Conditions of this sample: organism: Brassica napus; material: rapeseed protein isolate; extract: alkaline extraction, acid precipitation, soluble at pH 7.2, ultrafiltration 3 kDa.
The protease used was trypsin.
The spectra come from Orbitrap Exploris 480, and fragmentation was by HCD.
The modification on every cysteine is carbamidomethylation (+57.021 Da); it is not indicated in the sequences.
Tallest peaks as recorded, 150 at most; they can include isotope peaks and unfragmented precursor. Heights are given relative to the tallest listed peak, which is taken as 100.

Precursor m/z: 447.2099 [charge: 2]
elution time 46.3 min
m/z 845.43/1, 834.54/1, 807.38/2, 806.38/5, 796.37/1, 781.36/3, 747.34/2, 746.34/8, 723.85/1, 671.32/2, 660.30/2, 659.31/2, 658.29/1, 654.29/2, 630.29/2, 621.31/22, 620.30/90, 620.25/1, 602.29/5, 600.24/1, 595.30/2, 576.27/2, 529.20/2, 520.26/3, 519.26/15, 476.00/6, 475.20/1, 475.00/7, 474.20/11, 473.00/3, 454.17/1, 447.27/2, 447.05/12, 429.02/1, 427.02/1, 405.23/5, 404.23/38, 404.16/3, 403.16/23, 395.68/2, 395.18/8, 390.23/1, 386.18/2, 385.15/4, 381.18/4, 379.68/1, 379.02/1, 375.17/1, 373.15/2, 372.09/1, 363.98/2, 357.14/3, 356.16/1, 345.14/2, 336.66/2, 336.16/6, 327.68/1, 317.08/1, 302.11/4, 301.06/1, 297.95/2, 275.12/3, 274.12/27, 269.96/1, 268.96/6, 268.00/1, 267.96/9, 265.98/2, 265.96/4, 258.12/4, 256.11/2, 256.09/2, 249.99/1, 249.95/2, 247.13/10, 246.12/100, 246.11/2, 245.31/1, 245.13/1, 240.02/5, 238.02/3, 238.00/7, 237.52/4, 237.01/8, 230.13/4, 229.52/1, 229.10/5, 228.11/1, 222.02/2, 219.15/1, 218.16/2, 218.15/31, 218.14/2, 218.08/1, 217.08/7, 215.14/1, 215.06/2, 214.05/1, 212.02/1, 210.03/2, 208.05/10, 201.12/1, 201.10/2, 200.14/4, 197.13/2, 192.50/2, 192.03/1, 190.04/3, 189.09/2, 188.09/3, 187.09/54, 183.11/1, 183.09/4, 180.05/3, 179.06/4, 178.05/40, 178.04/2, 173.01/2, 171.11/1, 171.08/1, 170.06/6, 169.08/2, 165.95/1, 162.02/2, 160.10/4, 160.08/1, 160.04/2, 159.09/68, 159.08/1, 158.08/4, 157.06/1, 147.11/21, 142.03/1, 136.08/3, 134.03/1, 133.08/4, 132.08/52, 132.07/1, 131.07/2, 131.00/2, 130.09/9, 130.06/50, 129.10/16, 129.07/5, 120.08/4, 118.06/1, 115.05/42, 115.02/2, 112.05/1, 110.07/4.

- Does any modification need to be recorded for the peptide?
  Nope.

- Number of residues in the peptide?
  Residue count: 7.

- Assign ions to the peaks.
  147.11 y1 +K, 218.15 y2 +A, 404.23 y3 +W, 519.26 y4 +D, 620.30 y5 +T, 806.38 y6 +W, 274.12 b2 +SW, 375.17 b3 +T, 129.10 y1-H2O, 130.09 y1-NH3, 200.14 y2-H2O, 201.12 y2-NH3, 602.29 y5-H2O, 395.18 y6-NH3++, 256.11 b2-H2O, 246.12 a2, 189.09 TD-CO internal, 217.08 TD internal, 230.13 WA-CO internal, 258.12 WA internal, 302.11 DW internal, 373.15 DWA internal, 385.15 WTD-H2O internal, 403.16 WTD internal, 474.20 TDWA internal, 159.09 imm W, 160.10 imm W iso1, 218.08 TD internal iso1, 219.15 y2 iso1, 247.13 a2 iso1, 275.12 b2 iso1, 395.68 y6-NH3++ iso1, 404.16 WTD internal iso1, 405.23 y3 iso1, 475.20 TDWA internal iso1, 520.26 y4 iso1, 621.31 y5 iso1, 807.38 y6 iso1

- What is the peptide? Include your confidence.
  SWTDWAK [confident]